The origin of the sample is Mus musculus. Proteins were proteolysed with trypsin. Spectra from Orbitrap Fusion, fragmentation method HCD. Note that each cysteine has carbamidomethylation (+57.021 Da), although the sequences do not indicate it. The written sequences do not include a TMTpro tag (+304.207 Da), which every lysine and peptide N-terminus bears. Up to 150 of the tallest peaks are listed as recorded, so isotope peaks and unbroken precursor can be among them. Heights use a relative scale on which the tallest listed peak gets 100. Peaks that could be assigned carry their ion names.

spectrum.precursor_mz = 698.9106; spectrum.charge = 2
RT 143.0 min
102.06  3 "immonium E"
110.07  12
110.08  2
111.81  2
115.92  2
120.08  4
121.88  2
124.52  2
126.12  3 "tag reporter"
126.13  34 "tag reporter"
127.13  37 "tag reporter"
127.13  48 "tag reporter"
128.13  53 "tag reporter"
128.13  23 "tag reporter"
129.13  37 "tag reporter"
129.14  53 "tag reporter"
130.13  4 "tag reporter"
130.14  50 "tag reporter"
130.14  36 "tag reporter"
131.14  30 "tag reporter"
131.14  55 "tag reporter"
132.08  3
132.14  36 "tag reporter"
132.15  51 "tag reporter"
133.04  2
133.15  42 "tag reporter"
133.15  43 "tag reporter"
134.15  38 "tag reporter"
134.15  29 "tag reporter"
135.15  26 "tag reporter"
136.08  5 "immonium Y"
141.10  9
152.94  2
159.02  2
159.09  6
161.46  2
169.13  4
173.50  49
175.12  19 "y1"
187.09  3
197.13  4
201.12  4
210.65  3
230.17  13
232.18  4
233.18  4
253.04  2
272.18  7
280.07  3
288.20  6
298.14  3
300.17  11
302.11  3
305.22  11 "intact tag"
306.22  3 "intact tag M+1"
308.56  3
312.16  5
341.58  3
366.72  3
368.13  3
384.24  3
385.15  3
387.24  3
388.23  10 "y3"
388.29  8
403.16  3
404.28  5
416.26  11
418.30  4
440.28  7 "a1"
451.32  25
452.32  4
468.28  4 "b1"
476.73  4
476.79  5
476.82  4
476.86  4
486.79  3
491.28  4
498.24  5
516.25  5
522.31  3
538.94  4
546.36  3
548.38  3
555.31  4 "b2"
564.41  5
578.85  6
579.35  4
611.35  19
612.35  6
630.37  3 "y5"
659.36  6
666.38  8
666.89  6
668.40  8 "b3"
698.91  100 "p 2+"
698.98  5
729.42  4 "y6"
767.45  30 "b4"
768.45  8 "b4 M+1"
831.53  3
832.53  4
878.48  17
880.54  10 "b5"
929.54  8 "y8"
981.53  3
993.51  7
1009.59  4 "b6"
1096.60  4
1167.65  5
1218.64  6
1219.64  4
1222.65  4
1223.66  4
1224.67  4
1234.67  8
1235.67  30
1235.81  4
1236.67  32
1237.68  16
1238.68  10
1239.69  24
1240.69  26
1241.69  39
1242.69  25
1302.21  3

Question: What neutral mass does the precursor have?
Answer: The m/z less the proton mass (1.00728), all multiplied by 2, is 1395.807 Da.

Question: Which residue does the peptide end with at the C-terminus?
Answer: Arginine [R].

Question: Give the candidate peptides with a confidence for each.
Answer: YSLVLENVR
P(correct): 99%

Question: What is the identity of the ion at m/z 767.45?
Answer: m/z 767.45 = b4; the first 4 residues (YSLV), charge 1+.

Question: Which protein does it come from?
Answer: VPS10 domain-containing receptor SorCS2 (Sorcs2, Q9EPR5), residues 424 to 432.

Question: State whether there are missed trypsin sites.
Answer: None were missed.